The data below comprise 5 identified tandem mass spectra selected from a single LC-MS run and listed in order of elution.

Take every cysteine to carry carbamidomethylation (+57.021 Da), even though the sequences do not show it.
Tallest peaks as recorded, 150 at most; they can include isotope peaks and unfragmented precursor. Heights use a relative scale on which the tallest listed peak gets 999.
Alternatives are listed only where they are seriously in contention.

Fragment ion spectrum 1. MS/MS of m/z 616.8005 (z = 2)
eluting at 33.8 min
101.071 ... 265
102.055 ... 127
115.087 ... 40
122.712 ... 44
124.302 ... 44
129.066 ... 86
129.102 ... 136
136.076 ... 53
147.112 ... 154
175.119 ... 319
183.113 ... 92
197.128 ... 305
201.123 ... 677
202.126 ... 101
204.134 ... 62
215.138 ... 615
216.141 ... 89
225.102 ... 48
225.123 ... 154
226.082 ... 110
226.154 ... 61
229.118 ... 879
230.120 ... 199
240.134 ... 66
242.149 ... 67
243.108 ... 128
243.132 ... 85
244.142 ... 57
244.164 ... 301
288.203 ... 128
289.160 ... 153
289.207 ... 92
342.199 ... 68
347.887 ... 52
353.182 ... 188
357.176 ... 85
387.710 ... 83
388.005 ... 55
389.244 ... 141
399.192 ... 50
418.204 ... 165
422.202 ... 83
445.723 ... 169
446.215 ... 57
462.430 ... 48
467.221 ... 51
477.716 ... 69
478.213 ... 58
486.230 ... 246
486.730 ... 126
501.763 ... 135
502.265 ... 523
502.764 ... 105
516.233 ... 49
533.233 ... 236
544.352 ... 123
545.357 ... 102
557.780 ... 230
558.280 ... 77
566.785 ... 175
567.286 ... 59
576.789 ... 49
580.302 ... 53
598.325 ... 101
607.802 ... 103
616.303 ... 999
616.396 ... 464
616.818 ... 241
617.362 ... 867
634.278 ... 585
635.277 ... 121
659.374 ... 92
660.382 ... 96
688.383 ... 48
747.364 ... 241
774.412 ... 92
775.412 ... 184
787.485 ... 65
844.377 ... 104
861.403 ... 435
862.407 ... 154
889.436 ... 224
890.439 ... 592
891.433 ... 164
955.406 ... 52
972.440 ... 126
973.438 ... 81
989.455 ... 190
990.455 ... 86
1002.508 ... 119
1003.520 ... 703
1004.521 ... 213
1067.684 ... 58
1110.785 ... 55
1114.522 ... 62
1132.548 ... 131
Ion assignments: y1 +R = 175.119, y2 +N = 289.160, y3 +E = 418.204, y4 +D = 533.233, y5 +T = 634.278, y6 +L = 747.364, y7 +N = 861.403, y8 +Q = 989.455, b2 +EI = 243.132, b5 +QNL = 598.325, y7-NH3 = 844.377, y7-H2O(2+) = 422.202, y8-NH3 = 972.440, y8-H2O(2+) = 486.230, b2-H2O = 225.123, b3-H2O = 353.182, b4-H2O = 467.221, b5-H2O = 580.302, a1 = 102.055, a2 = 215.138, precursor(2+) = 616.303, Q immonium = 101.071, a2 13C = 216.141, y8-H2O(2+) 13C = 486.730, y5 13C = 635.277, y7 13C = 862.407, y8-NH3 13C = 973.438, y8 13C = 990.455
Rank 1: EIQNLTDENR selected as M+1
P(correct): 0.99

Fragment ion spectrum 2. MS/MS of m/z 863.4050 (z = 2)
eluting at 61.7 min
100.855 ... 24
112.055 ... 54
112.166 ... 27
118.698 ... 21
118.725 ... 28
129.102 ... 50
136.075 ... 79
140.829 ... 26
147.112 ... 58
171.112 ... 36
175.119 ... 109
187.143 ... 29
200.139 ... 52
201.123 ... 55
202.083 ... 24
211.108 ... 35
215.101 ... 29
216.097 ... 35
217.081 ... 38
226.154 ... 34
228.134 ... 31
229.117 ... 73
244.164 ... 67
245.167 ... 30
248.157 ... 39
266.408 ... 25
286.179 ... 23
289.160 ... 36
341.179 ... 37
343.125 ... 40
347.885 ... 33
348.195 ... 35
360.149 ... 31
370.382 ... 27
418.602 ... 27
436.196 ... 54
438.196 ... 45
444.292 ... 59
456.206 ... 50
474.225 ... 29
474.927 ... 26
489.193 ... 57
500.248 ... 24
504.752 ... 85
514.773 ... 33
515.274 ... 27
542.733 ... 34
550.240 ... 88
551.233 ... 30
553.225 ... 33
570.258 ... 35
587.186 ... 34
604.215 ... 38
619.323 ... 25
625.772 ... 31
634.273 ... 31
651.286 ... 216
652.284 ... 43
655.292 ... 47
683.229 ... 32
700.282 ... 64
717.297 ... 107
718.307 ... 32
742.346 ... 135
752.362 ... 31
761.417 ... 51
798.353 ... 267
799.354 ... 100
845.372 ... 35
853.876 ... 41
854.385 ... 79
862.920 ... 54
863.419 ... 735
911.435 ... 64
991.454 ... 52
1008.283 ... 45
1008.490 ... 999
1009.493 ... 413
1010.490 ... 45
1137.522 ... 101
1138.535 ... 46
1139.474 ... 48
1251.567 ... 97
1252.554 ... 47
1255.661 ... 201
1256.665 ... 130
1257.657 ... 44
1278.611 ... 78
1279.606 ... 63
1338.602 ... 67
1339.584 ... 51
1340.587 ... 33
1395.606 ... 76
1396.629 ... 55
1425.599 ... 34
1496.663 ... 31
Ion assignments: y1 +R = 175.119, y3 +CT = 436.196, y4 +N = 550.240, y5 +T = 651.286, y6 +F = 798.353, y7 +L = 911.435, y8 +P = 1008.490, y8(2+) = 504.752, y9 +E = 1137.522, y10 +N = 1251.567, y11 +S = 1338.602, y12 +G = 1395.606, y13 +T = 1496.663, b2 +ID = 229.117, b5 +TGS = 474.225, b7 +NE = 717.297, y8-NH3 = 991.454, b2-H2O = 211.108, b5-H2O = 456.206, b6-H2O = 570.258, b7-NH3 = 700.282, a2 = 201.123, precursor-H2O(2+) = 853.876, precursor-NH3(2+) = 854.385, int SN = 202.083, int TN = 216.097, int DT = 217.081, int TGSN = 360.149, y5 13C = 652.284, b7 13C = 718.307, y6 13C = 799.354, y8 13C = 1009.493, y8 13C2 = 1010.490
Rank 1: IDTGSNEPLFTNCTR selected as M+1
P(correct): 0.99

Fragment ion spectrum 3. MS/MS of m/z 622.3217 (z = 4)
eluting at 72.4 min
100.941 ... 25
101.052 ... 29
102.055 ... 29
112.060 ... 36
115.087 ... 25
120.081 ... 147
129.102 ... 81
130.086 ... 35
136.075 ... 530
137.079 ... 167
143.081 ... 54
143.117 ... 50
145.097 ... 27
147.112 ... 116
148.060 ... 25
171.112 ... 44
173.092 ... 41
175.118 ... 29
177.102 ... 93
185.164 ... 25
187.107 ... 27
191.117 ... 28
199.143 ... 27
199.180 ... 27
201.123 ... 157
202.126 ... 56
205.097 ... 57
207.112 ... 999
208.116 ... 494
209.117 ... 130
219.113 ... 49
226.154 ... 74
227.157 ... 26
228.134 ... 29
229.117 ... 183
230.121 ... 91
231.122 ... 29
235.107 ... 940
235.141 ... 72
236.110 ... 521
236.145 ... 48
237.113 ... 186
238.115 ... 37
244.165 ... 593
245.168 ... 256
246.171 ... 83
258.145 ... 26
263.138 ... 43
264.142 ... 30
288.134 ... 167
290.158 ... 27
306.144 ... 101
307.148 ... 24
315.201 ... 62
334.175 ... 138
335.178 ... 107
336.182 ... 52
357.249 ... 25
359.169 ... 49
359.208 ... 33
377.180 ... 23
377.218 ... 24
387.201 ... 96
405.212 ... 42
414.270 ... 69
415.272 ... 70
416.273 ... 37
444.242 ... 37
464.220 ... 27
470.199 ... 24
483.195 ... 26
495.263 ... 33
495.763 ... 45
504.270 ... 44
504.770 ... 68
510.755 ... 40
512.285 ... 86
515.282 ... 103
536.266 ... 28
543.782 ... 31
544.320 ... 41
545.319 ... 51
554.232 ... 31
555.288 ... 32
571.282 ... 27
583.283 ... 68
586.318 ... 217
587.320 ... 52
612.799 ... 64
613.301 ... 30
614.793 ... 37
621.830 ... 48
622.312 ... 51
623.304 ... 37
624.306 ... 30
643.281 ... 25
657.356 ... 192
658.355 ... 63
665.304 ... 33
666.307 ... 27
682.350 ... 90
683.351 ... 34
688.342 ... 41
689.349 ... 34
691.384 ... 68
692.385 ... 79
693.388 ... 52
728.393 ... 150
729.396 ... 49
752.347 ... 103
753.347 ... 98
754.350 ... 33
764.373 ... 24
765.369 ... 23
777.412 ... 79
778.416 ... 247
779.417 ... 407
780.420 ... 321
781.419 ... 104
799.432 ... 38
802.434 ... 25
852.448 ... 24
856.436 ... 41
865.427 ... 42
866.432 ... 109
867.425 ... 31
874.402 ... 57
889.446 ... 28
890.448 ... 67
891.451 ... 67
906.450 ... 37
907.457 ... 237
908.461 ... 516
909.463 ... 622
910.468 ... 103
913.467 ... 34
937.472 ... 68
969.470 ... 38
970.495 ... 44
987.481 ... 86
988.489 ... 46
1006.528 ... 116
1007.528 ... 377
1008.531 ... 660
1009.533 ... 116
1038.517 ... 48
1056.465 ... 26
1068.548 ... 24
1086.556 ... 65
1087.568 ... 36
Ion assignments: y1 +K = 147.112, y2 +P = 244.165, y3 +A = 315.201, y4 +E = 444.242, y5 +A = 515.282, y5(2+) = 258.145, y6 +A = 586.318, y7 +A = 657.356, y8 +A = 728.393, y9 +A = 799.432, y11 +GG = 913.467, y12 +G = 970.495, y15(2+) +GGG = 571.282, y16(2+) +S = 614.793, b2 +FA = 219.113, b3 +S = 306.144, b4 +V = 405.212, b11 = 874.402, b12 +I = 987.481, b13 +V = 1086.556, y1-H2O = 129.102, y1-NH3 = 130.086, y2-H2O = 226.154, b3-H2O = 288.134, b4-H2O = 387.201, b12-H2O = 969.470, b13-H2O = 1068.548, a2 = 191.117, a4 = 377.218, int GGI = 228.134, E immonium = 102.055, F immonium = 120.081, y2-H2O 13C = 227.157, b3 13C = 307.148, y6 13C = 587.320, y7 13C = 658.355, y8 13C = 729.396, b12 13C = 988.489, b13 13C = 1087.568
Rank 1: FASVPSGGGGGIVVASGGGGGGAAAAAEAPK selected as M+2
P(correct): 0.99

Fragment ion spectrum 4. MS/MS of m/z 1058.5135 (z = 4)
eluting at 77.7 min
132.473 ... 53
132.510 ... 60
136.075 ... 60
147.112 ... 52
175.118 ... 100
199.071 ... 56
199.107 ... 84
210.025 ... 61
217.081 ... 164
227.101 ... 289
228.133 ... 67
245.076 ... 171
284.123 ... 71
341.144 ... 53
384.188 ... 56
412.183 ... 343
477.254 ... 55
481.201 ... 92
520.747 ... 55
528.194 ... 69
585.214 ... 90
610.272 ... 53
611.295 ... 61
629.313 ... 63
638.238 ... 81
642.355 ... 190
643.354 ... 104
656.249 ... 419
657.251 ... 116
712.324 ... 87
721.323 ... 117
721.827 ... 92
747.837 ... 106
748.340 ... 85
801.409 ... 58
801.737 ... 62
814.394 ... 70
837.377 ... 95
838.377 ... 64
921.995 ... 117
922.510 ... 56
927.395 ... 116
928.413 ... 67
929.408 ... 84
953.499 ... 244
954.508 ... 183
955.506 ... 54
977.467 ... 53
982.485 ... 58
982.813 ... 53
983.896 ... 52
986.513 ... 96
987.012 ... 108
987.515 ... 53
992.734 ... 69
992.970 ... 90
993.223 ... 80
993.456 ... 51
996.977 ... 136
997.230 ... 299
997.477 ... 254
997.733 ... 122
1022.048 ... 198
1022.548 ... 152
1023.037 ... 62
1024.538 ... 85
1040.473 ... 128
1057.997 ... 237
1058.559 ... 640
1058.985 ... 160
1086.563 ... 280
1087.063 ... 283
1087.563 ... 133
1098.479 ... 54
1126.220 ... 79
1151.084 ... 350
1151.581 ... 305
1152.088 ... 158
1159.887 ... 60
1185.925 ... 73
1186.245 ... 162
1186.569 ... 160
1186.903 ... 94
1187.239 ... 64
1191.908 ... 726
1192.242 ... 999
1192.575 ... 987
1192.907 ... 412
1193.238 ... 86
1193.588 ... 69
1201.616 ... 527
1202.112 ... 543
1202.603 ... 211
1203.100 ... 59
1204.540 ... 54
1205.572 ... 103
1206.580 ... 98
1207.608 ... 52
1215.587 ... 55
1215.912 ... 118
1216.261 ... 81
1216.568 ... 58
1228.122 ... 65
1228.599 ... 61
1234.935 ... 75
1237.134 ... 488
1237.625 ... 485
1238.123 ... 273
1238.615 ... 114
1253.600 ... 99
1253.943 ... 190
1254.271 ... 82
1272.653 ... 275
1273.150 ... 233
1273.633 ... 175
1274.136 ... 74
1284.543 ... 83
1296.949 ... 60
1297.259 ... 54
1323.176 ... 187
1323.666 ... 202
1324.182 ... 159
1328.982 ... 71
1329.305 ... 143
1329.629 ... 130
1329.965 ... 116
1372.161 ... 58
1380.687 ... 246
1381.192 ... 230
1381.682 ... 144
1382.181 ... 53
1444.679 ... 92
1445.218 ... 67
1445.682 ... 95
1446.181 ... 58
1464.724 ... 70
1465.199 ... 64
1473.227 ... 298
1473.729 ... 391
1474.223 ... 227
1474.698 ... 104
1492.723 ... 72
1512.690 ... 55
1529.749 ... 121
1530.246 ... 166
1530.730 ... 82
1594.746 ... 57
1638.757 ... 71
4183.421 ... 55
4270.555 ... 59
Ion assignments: y1 +K = 147.112, y16(2+) = 921.995, y17(2+) +E = 986.513, y18(2+) +A = 1022.048, y19(2+) +E = 1086.563, y20(2+) +E = 1151.084, y21(2+) +T = 1201.616, y21(3+) = 801.409, y22(2+) +A = 1237.134, y23(2+) +A = 1272.653, y24(2+) +T = 1323.176, y25(2+) +D = 1380.687, y27(2+) +GQ = 1473.227, y27(3+) = 982.485, y28(2+) +L = 1529.749, y33(3+) = 1191.908, y34(3+) +A = 1215.587, y36(3+) +GG = 1253.600, y38(3+) +PE = 1328.982, b2 +DE = 245.076, b5 +PEG = 528.194, b6 +G = 585.214, b7 +A = 656.249, b13 = 1284.543, y11-H2O(2+) = 642.355, y22-H2O(2+) = 1228.122, y22-NH3(2+) = 1228.599, y25-NH3(2+) = 1372.161, y27-NH3(2+) = 1464.724, b7-H2O = 638.238, a2 = 217.081, precursor(4+) = 1057.997, int PT = 199.107, int EP = 227.101, int PEG = 284.123, int PEGG = 341.144, int PEGGA = 412.183, int PTTSEL = 629.313, Y immonium = 136.075, b7 13C = 657.251, y21(3+) 13C = 801.737, y27(3+) 13C = 982.813, y17(2+) 13C = 987.012, y17(2+) 13C2 = 987.515, y18(2+) 13C = 1022.548, y19(2+) 13C = 1087.063, y19(2+) 13C2 = 1087.563, y20(2+) 13C = 1151.581, y20(2+) 13C2 = 1152.088, y33(3+) 13C = 1192.242, y33(3+) 13C2 = 1192.575, y33(3+) 13C3 = 1192.907, y21(2+) 13C = 1202.112, y21(2+) 13C2 = 1202.603, y21(2+) 13C3 = 1203.100, y34(3+) 13C = 1215.912, y22(2+) 13C = 1237.625, y22(2+) 13C2 = 1238.123, y22(2+) 13C3 = 1238.615, y36(3+) 13C = 1253.943, y36(3+) 13C2 = 1254.271, y23(2+) 13C = 1273.150, y24(2+) 13C = 1323.666, y38(3+) 13C = 1329.305, y38(3+) 13C2 = 1329.629, y38(3+) 13C3 = 1329.965, y25(2+) 13C = 1381.192, y25(2+) 13C2 = 1381.682, y25(2+) 13C3 = 1382.181, y27(2+) 13C = 1473.729, y27(2+) 13C2 = 1474.223, y28(2+) 13C = 1530.246
Rank 1: DEPEGGAPTTSELGQDTAATEEAETTELPRPSRPLSPYTK selected as M+2
P(correct): 0.90

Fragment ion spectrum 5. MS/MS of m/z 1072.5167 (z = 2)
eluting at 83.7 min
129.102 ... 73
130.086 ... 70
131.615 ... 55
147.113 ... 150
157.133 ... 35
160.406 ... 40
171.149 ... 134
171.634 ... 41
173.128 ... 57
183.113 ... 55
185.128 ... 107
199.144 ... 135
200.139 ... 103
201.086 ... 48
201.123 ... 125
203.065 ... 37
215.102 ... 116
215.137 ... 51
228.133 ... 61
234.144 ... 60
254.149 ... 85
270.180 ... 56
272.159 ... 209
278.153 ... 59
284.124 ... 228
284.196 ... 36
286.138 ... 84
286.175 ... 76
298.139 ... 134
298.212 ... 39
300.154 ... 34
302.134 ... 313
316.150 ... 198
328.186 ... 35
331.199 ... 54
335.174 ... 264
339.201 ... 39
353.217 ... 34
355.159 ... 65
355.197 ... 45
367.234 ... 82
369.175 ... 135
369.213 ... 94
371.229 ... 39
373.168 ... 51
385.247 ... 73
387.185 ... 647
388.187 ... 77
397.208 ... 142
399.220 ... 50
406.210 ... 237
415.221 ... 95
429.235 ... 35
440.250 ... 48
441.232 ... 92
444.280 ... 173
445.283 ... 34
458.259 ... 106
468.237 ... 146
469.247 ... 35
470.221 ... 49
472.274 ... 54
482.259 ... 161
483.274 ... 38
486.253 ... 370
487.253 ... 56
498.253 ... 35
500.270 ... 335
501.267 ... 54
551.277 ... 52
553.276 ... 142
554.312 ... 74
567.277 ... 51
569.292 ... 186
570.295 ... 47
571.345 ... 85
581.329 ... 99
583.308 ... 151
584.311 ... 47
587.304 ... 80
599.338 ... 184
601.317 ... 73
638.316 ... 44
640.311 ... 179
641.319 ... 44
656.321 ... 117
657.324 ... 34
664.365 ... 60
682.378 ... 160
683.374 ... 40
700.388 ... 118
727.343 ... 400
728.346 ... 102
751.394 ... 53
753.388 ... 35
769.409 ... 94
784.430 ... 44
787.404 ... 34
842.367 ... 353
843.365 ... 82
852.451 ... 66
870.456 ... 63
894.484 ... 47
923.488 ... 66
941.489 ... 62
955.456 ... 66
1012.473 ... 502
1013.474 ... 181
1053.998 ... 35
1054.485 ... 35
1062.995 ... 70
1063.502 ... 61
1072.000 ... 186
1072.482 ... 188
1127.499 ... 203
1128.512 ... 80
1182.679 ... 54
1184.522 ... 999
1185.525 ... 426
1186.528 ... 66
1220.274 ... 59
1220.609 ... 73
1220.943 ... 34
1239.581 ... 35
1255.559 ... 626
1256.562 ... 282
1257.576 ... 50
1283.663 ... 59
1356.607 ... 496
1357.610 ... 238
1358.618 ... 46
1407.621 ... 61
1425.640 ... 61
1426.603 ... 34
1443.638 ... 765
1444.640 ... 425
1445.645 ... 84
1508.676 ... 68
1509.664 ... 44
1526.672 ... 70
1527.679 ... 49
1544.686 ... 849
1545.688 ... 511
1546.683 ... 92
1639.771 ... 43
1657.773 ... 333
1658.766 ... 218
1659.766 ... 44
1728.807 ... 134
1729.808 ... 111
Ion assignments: y1 +K = 147.113, y2 +M = 278.153, y3 +G = 335.174, y4 +A = 406.210, y5 +F = 553.276, y6 +S = 640.311, y7 +S = 727.343, y8 +D = 842.367, y9 +I = 955.456, y10 +G = 1012.473, y11 +D = 1127.499, y12 +G = 1184.522, y13 +A = 1255.559, y14 +T = 1356.607, y15 +S = 1443.638, y16 +T = 1544.686, y17 +L = 1657.773, y18 +A = 1728.807, b2 +VD = 215.102, b3 +S = 302.134, b4 +L = 415.221, b5 +A = 486.253, b6 +L = 599.338, b7 +T = 700.388, y1-H2O = 129.102, y1-NH3 = 130.086, y15-H2O = 1425.640, y15-NH3 = 1426.603, y16-H2O = 1526.672, y17-H2O = 1639.771, b3-H2O = 284.124, b4-H2O = 397.208, b6-H2O = 581.329, b7-H2O = 682.378, b8-H2O = 769.409, b9-H2O = 870.456, b10-H2O = 941.489, a5 = 458.259, a6 = 571.345, int LA-CO = 157.133, int SL-CO = 173.128, int SL-H2O = 183.113, int LA = 185.128, int SL = 201.123, int DS = 203.065, int LT = 215.137, int SLA-H2O = 254.149, int SLA = 272.159, int DGI = 286.138, int ALT = 286.175, int DSL-H2O = 298.139, int LAL = 298.212, int DSL = 316.150, int GIDS = 373.168, int SLAL = 385.247, int DSLA = 387.185, int DSLA 13C = 388.187, b5 13C = 487.253, y6 13C = 641.319, y7 13C = 728.346, y8 13C = 843.365, y10 13C = 1013.474, y11 13C = 1128.512, y12 13C = 1185.525, y12 13C2 = 1186.528, y13 13C = 1256.562, y13 13C2 = 1257.576, y14 13C = 1357.610, y14 13C2 = 1358.618, y15 13C = 1444.640, y15 13C2 = 1445.645, y16-H2O 13C = 1527.679, y16 13C = 1545.688, y16 13C2 = 1546.683, y17 13C = 1658.766, y17 13C2 = 1659.766, y18 13C = 1729.808
Rank 1: VDSLALTSTAGDGIDSSFAGMK selected as M+1
P(correct): 0.99

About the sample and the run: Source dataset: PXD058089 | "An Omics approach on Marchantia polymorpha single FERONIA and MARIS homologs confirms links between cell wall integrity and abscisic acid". The analysed material came from Marchantia polymorpha. Conditions of this sample: run type: fraction series; material: thallus with rhizoids; pooled conditions: Tak-1, Tak-2, Mpfer-1, Mpmri-1; extract: strong cation exchange fractionation; fraction: SCX fraction 5. The protease used was trypsin. Spectra were recorded on Q Exactive Plus using HCD fragmentation.